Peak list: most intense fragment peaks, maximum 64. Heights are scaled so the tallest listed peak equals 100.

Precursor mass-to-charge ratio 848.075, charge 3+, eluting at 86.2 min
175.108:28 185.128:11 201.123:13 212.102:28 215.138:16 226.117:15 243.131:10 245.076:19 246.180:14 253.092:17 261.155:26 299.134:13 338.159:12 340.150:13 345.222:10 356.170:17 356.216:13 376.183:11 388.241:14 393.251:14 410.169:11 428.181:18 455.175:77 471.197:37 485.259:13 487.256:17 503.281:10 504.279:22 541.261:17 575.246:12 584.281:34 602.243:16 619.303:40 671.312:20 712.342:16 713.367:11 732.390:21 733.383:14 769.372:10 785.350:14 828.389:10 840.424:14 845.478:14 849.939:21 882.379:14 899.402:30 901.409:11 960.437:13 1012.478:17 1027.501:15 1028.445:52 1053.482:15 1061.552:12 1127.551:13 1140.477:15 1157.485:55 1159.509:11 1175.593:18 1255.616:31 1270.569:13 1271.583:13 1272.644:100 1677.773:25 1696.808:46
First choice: AFHDLSNNEELPNSELIDKDNK
P(correct): 99%
Modified residues: none | Chemical formula: C108H168N30O41 | Theoretical neutral mass: 2541.1983 Da | Explained intensity: 57%
Fragment assignments: 201.12: internal LS, 212.10: internal PN, 253.09: internal HD, 261.16: y2, 299.13: internal PNS, 338.16: b3-H2O, 356.17: b3, 356.22: internal ELI, 376.18: y3, 471.20: b4, 487.26: y4-NH3, 504.28: y4, 541.26: internal PNSEL, 584.28: b5, 619.30: y5, 671.31: b6, 732.39: y6, 785.35: b7, 845.48: y7, 882.38: b8-NH3, 899.40: b8, 1027.50: y18-H2O(2+), 1028.45: b9, 1061.55: y9, 1140.48: b10-NH3, 1157.49: b10, 1175.59: y10, 1255.62: y11-NH3, 1270.57: b11, 1271.58: b11 M+1, 1272.64: y11

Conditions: Origin (species): Schistosoma mansoni. The sample: material: male head; time: adult, 45 days after mouse infection; sex: male. Protease for the digest: trypsin.